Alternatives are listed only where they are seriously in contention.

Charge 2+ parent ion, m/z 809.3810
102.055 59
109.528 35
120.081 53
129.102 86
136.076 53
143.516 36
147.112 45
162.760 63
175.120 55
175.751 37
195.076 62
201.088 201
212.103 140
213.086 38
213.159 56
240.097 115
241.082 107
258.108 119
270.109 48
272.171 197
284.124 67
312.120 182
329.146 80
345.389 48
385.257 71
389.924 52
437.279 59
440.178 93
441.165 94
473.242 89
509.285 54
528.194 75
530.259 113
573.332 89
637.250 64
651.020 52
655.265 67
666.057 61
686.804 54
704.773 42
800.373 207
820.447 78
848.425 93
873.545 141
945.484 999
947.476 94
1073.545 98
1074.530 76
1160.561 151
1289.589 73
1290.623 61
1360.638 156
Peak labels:
* 102.055 = Imm-E
* 175.120 = y(1)
* 201.088 = internal-EA
* 240.097 = b(2)-H2O
* 241.082 = b(2)-NH3
* 258.108 = b(2)
* 272.171 = y(2)
* 312.120 = b(3)-NH3
* 329.146 = b(3)
* 385.257 = y(3)
* 440.178 = b(4)-H2O
* 441.165 = b(4)-NH3
* 473.242 = y(8)^2
* 528.194 = b(5)-NH3
* 573.332 = y(5)
* 655.265 = b(6)-H2O
* 800.373 = precursor-H2O^2
* 848.425 = y(7)
* 945.484 = y(8)
* 1073.545 = y(9)
* 1160.561 = y(10)
* 1360.638 = y(12)
Candidate: QEAESQPC(pam)TSTLPR
Probability: 0.75
Alternative assignments: nothing close
Neutral mass: 1616.747 Da

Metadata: The material is from Homo sapiens. Peptides were produced with trypsin as the protease. The spectra come from Orbitrap Exploris 240, and fragmentation was by HCD.